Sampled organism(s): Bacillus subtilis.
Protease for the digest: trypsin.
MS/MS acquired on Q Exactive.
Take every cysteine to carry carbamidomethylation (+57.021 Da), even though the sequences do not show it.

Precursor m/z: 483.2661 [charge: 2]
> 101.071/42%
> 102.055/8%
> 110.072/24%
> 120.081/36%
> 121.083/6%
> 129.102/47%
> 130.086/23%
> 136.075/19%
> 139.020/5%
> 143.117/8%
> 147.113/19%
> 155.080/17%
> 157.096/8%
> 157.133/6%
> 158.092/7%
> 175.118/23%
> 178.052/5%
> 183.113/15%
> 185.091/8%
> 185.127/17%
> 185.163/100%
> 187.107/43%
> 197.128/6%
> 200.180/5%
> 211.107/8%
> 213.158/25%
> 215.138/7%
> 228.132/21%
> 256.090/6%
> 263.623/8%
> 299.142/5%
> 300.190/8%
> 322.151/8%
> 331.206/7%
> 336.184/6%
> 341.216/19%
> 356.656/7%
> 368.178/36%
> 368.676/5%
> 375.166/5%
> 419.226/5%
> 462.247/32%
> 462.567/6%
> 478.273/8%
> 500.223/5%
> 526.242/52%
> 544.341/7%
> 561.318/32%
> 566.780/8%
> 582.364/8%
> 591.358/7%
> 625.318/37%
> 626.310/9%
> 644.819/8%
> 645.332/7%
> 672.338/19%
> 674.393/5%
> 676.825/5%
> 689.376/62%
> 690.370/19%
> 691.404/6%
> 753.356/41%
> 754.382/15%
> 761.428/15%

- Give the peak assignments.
    175.12 y1
  322.15 y2
  526.24 y4
  263.62 y4(2+)
  625.32 y5
  753.36 y6
  213.16 b2
  341.22 b3
  158.09 y1-NH3
  368.68 y6-NH3(2+)
  185.16 a2
  101.07 imm Q
  120.08 imm F
  121.08 imm F 13C

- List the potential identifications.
  LVQVGFM(+15.99)R
Posterior probability: 0.98
Other candidates: nothing close

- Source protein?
  Inositol 2-dehydrogenase/D-chiro-inositol 3-dehydrogenase (iolG, P26935), residues 120 to 127.

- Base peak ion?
  The ion observed at m/z 185.163 is a2. It represents the first 2 residues (LV), charge 1+, minus CO.